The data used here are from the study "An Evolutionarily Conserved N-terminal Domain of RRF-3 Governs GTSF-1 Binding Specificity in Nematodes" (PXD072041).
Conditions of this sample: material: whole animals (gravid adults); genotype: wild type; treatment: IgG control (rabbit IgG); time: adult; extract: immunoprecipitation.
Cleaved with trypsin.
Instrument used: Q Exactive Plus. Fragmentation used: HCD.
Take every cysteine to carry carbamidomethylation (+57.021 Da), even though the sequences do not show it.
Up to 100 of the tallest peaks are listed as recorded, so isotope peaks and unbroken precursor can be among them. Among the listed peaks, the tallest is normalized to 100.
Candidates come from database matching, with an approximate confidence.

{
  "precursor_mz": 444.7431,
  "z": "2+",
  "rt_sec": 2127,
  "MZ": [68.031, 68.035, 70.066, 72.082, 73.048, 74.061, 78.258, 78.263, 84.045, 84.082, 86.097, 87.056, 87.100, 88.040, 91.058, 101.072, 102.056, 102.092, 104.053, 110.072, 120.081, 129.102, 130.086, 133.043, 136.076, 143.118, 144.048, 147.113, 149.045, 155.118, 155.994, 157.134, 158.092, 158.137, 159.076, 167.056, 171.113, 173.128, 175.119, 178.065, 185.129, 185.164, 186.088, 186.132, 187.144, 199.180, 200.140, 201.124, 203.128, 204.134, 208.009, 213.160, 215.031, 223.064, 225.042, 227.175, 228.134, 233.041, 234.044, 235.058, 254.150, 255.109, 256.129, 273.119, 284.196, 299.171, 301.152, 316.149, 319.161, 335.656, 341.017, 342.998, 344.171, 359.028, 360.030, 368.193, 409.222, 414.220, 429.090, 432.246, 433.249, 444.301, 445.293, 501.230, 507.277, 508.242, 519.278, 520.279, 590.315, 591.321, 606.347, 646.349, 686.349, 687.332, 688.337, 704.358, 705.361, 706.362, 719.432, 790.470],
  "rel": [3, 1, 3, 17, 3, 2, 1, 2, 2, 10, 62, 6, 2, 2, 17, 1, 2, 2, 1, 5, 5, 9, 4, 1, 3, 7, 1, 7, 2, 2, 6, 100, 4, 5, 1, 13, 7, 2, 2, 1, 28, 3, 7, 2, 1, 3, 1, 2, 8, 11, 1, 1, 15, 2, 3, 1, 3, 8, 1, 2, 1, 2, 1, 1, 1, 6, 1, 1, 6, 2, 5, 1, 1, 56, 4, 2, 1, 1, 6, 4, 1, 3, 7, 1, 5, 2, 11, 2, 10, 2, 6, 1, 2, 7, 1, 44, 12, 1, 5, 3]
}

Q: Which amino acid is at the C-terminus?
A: Lysine, K.

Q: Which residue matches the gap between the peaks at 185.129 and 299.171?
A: The gap equals 114.042 and corresponds to asparagine (N), which has a residue mass of 114.043.

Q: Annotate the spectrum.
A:
mz,ion
157.134,a2
86.097,L/I immonium
704.358,y7
185.129,b2
705.361,y7 isotope
519.278,y5
204.134,y2
84.082,K-NH3 immonium
590.315,y6
129.102,y1-H2O
186.088,internal NA
147.113,y1
687.332,y7-NH3
319.161,y3
299.171,b3
87.056,N immonium
158.137,a2 isotope
432.246,y4
158.092,internal NA-CO
130.086,y1-NH3
228.134,internal IN
173.128,internal SL-CO
87.100,L/I immonium isotope
591.321,y6 isotope
88.040,D immonium
686.349,y7-H2O
201.124,internal SL
255.109,internal NAS-H2O
186.132,b2 isotope
520.279,y5 isotope
688.337,y7-NH3 isotope
273.119,internal NAS
301.152,y3-H2O
316.149,internal SLD
706.362,y7 2nd isotope
409.222,y8++
200.140,internal IN-CO
344.171,y7-NH3++
433.249,y4 isotope
159.076,internal AS

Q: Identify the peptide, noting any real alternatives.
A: AINASLDGK
Match probability: 99%
Other possibilities: n/a